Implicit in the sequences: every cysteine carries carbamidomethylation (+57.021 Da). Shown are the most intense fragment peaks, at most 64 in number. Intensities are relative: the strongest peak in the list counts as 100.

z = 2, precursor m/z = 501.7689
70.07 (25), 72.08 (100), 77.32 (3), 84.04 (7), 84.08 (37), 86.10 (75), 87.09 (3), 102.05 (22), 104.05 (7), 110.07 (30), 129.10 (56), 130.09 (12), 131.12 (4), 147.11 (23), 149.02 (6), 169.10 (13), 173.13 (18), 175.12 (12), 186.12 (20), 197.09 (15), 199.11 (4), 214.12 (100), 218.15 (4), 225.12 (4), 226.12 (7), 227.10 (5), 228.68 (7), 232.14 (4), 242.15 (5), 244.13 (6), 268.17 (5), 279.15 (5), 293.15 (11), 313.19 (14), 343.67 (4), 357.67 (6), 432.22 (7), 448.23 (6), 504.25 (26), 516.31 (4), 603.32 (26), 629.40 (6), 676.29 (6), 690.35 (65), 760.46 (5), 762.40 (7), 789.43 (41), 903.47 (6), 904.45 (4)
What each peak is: {"175.12": "y1 +R", "504.25": "y5", "603.32": "y6 +V", "690.35": "y7 +S", "789.43": "y8 +V", "903.47": "y9 +N", "214.12": "b2 +VN", "313.19": "b3 +V", "197.09": "b2-NH3", "186.12": "a2", "72.08": "immonium V"}
Best match: VNVSVNSGAR (very strong, 99%)
Elemental formula: C40H71N15O15; Precursor error: -2.2 ppm; Explained intensity: 48%; Organism: Caenorhabditis elegans; Residues whose order the peaks leave open: N6-A9

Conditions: Species: Caenorhabditis elegans. Sample conditions: material: whole animals, neuronal proteins labelled by TurboID; genotype: pkc-1(nj3) loss of function; pan-neuronal TurboID; time: young adult; extract: streptavidin-enriched proteins, total peptides. The sample was digested using trypsin. The instrument was Q Exactive HF, and the fragmentation method was HCD.